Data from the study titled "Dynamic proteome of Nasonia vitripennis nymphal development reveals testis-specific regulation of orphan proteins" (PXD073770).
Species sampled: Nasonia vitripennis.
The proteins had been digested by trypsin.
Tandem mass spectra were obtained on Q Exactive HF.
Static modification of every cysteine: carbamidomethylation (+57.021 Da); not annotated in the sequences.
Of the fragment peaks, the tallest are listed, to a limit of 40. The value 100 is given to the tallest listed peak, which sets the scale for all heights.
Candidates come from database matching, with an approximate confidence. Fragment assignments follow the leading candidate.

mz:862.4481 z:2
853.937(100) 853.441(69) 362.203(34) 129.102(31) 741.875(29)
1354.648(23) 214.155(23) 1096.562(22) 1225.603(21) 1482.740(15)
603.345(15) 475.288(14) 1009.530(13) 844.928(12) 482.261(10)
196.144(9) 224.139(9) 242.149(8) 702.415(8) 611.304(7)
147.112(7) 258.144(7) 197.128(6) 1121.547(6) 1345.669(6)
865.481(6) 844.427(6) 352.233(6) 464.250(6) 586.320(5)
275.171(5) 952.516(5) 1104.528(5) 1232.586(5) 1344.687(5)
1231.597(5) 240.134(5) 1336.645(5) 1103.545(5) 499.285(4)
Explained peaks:
y(1): 147.112
y(2): 275.171
y(3): 362.203
y(4): 475.288
y(5): 603.345
y(6): 702.415
y(7): 865.481
y(8): 952.516
y(9): 1009.530
y(10): 1096.562
y(11): 1225.603
y(12): 1354.648
y(13): 1482.740
y(13)++: 741.875
b(2): 242.149
b(4): 499.285
b(10): 1121.547
y(1)-H2O: 129.102
y(2)-NH3: 258.144
y(5)-NH3: 586.320
y(12)-H2O: 1336.645
b(2)-H2O: 224.139
b(3)-H2O: 352.233
b(4)-NH3: 482.261
b(5)-NH3: 611.304
b(10)-H2O: 1103.545
b(10)-NH3: 1104.528
b(11)-H2O: 1231.597
b(11)-NH3: 1232.586
b(12)-H2O: 1344.687
b(12)-NH3: 1345.669
a(2): 214.155
p-H2O++: 853.441
p-NH3++: 853.937
Peptide call: QIKEESGSYVQISQK
Est. probability: 99%
Modified residues: none; Formula: C74H122N20O27; Precursor error: +1.6 ppm; Share of listed intensity explained: 92%; Backbone bonds with an ion: 13 of 14; Neutral mass: 1722.882 Da; Order not shown by the fragments: Q1-I2